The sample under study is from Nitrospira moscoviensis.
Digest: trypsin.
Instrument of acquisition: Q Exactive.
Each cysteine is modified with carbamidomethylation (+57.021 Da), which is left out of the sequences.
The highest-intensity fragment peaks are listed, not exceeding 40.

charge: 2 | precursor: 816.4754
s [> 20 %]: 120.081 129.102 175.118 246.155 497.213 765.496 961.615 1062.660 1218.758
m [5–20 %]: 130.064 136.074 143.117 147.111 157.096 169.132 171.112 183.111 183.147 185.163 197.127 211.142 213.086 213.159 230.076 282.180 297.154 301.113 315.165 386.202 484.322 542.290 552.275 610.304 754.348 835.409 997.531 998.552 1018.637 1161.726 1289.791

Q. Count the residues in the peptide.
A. The peptide is 17 residues long.

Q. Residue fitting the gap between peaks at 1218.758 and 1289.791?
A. Here the gap is 71.033, a match for alanine (A) with its residue mass of 71.037.

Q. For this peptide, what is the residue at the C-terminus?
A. Arginine (R).

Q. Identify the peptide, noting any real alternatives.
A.
1) GDGLAGVTPVPLAPVLR [0.99]

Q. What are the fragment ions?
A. 129.10 (GV-CO internal), 143.12 (GL-CO internal), 157.10 (GV internal), 169.13 (PV-CO internal), 171.11 (GL internal), 175.12 (y1), 183.15 (PL-CO internal), 185.16 (VL-CO internal), 197.13 (PV internal), 211.14 (PL internal), 213.16 (VL internal), 230.08 (b3), 282.18 (PLA internal), 484.32 (y4), 552.28 (b7-H2O), 765.50 (y7), 961.62 (y9), 1062.66 (y10), 1161.73 (y11), 1218.76 (y12), 1289.79 (y13)

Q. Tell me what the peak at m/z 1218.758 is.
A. The ion observed at m/z 1218.758 is y12. It represents the last 12 residues (GVTPVPLAPVLR), charge 1+.

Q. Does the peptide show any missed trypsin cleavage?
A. No.